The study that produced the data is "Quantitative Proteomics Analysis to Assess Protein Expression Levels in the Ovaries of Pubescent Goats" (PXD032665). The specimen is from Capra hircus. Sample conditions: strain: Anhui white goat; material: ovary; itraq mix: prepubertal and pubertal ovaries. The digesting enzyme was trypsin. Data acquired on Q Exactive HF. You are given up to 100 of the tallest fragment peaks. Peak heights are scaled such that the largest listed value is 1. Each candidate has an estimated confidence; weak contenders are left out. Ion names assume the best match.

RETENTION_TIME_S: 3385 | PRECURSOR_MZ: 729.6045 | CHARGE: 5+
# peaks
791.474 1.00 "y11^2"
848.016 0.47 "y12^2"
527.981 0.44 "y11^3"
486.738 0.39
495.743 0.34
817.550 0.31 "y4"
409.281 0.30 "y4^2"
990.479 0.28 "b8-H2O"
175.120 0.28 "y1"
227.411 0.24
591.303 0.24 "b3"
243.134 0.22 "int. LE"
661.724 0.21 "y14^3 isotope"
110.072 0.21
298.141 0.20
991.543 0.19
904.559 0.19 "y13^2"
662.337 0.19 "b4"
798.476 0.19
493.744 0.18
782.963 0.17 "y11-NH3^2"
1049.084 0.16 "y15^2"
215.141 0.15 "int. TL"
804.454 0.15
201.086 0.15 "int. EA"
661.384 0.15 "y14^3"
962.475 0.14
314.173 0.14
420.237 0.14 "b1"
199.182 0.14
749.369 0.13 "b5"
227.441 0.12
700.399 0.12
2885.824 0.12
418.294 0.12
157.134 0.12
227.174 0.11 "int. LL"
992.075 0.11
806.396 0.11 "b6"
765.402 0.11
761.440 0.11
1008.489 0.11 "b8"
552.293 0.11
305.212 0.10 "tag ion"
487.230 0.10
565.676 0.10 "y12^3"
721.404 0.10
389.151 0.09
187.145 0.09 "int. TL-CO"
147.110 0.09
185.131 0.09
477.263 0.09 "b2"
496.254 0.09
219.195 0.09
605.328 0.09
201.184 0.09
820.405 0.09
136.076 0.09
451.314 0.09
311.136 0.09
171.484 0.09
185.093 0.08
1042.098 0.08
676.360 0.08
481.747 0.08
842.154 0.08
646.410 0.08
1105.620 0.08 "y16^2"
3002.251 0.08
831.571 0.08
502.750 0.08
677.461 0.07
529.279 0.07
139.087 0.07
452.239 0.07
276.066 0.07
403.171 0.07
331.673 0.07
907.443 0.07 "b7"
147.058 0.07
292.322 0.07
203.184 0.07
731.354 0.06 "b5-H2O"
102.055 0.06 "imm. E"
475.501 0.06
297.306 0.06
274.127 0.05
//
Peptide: (itraq8)-DGNASGTTLLEALDC(pam)ILPPTRPTDK(itraq8)PLR [very likely]
PTMs: an iTRAQ 8-plex tag on the N-terminus, propionamide on C15 and an iTRAQ 8-plex tag on K25
Molecular formula: C144[13C]14H267N43[15N]2O50S
Calculated mass: 3642.9865 Da
Precursor error: -0.1 ppm
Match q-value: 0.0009
Order taken from the database: L9-A12, P18-D24, K25-L27